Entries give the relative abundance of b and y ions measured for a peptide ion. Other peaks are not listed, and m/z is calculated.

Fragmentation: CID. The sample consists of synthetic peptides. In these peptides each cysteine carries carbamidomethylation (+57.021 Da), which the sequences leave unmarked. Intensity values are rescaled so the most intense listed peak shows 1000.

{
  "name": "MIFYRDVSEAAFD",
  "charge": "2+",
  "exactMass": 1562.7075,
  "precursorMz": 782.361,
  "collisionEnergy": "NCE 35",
  "peaks": [[245.132,20,"b2"],[281.113,230,"y2"],[352.150,70,"y3"],[392.200,10,"b3"],[423.187,90,"y4"],[505.233,20,"y9++"],[552.230,80,"y5"],[555.264,30,"b4"],[571.271,30,"b9++"],[586.765,40,"y10++"],[606.790,200,"b10++"],[639.262,130,"y6"],[642.308,830,"b11++"],[660.299,130,"y11++"],[711.365,100,"b5"],[715.842,1000,"b12++"],[716.841,230,"y12++"],[738.330,70,"y7"],[826.392,20,"b6"],[853.357,30,"y8"],[925.460,200,"b7"],[1009.458,30,"y9"],[1012.492,80,"b8"],[1141.535,190,"b9"],[1172.522,40,"y10"],[1212.572,250,"b10"],[1283.609,570,"b11"],[1319.590,50,"y11"]]
}

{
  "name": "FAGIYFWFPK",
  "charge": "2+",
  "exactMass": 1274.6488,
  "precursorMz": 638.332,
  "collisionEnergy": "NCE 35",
  "peaks": [[219.113,100,"b2"],[244.166,50,"y2"],[276.134,130,"b3"],[389.218,170,"b4"],[391.234,140,"y3"],[444.226,20,"y6++"],[529.279,30,"y8++"],[552.282,90,"b5"],[577.313,100,"y4"],[699.350,60,"b6"],[724.382,200,"y5"],[885.429,130,"b7"],[887.445,1000,"y6"],[1000.529,50,"y7"],[1032.498,100,"b8"],[1057.551,410,"y8"],[1128.588,30,"y9"],[1129.551,30,"b9"]]
}

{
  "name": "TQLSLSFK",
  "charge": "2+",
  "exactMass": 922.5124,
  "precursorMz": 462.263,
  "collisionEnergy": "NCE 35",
  "peaks": [[230.114,470,"b2"],[294.181,20,"y2"],[343.198,110,"b3"],[381.213,40,"y3"],[411.740,50,"y7++"],[430.230,30,"b4"],[494.297,30,"y4"],[581.329,240,"y5"],[630.346,10,"b6"],[694.413,1000,"y6"]]
}

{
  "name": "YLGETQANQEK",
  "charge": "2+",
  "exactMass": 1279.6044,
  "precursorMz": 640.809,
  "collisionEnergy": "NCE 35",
  "peaks": [[276.155,30,"y2"],[277.155,220,"b2"],[334.176,50,"b3"],[404.214,30,"y3"],[409.704,20,"y7++"],[463.219,110,"b4"],[502.736,70,"y9++"],[518.257,180,"y4"],[559.278,110,"y10++"],[564.266,60,"b5"],[589.294,210,"y5"],[692.325,60,"b6"],[717.353,160,"y6"],[763.362,60,"b7"],[818.400,440,"y7"],[877.405,20,"b8"],[947.443,70,"y8"],[1004.464,1000,"y9"],[1005.464,450,"b9"],[1117.548,40,"y10"],[1134.506,40,"b10"]]
}

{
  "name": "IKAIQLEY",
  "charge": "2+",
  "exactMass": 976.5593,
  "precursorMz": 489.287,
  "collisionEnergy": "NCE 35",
  "peaks": [[182.081,460,"y1"],[242.186,170,"b2"],[311.124,90,"y2"],[313.223,60,"b3"],[334.229,20,"b6++"],[398.750,230,"b7++"],[424.208,280,"y3"],[426.307,360,"b4"],[432.745,20,"y7++"],[552.266,390,"y4"],[554.366,310,"b5"],[665.350,50,"y5"],[667.450,290,"b6"],[736.388,230,"y6"],[796.493,1000,"b7"],[864.483,40,"y7"]]
}

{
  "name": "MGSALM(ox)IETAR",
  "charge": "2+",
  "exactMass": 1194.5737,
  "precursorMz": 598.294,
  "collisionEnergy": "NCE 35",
  "peaks": [[175.119,20,"y1"],[189.069,20,"b2"],[246.156,50,"y2"],[276.101,50,"b3"],[347.204,230,"y3"],[368.687,20,"y6++"],[425.229,80,"y7++"],[460.222,110,"b5"],[460.747,30,"y8++"],[476.246,300,"y4"],[504.263,110,"y9++"],[532.774,70,"y10++"],[589.330,1000,"y5"],[607.258,30,"b6"],[720.342,80,"b7"],[736.366,510,"y6"],[849.450,440,"y7"],[920.487,130,"y8"],[950.432,30,"b9"],[1007.519,60,"y9"],[1021.469,30,"b10"],[1064.541,80,"y10"]]
}